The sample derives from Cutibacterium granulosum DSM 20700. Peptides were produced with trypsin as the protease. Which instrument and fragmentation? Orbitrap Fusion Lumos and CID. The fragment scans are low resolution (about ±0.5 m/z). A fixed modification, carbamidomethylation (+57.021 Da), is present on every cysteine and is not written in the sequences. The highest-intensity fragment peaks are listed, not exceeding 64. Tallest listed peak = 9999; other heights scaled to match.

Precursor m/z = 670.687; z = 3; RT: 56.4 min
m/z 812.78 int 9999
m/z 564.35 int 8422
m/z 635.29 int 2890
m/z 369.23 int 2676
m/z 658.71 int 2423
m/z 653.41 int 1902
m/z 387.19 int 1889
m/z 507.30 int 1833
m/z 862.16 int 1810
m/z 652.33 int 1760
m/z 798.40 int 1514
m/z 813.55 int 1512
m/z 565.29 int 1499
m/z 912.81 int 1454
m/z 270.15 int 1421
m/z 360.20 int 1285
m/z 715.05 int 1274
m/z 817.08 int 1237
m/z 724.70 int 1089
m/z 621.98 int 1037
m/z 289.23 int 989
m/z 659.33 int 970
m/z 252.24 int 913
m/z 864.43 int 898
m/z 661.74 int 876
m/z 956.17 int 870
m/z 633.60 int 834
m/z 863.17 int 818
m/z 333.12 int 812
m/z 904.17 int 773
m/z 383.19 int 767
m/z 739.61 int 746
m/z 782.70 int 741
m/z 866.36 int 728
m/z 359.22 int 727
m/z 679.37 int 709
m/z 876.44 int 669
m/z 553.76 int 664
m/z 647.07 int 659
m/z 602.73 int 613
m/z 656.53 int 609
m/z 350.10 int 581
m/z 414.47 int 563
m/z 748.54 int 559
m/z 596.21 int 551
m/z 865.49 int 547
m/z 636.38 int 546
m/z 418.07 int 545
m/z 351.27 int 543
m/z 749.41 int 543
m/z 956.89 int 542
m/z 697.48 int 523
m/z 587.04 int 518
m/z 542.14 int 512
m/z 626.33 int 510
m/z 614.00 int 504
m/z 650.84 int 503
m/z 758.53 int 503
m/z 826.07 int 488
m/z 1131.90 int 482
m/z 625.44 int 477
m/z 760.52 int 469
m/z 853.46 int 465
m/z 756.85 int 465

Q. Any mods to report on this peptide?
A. Modifications to report: none.

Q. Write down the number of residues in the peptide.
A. A total of 21 residues.

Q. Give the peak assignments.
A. 289.23 y3; 360.20 y4; 507.30 y5; 564.35 y6; 635.29 y7; 748.54 y8; 812.78 y17²⁺; 862.16 y18²⁺; 912.81 y19²⁺; 956.17 y20²⁺; 387.19 b4; 826.07 b17²⁺; 270.15 b3-H2O; 369.23 b4-H2O; 679.37 b14-H2O²⁺; 817.08 b17-H2O²⁺; 359.22 a4; 864.43 a9; 565.29 y6 isotope; 636.38 y7 isotope

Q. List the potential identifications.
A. VSTVPVDGHGVVDLAGFAGGR
ID confidence: 99%

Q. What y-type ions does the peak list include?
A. y3, y4, y5, y6, y7, y8, y17, y18, y19 and y20.

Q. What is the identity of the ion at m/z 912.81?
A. m/z 912.81 is identified as y19²⁺, representing the last 19 residues (TVPVDGHGVVDLAGFAGGR), charge 2+.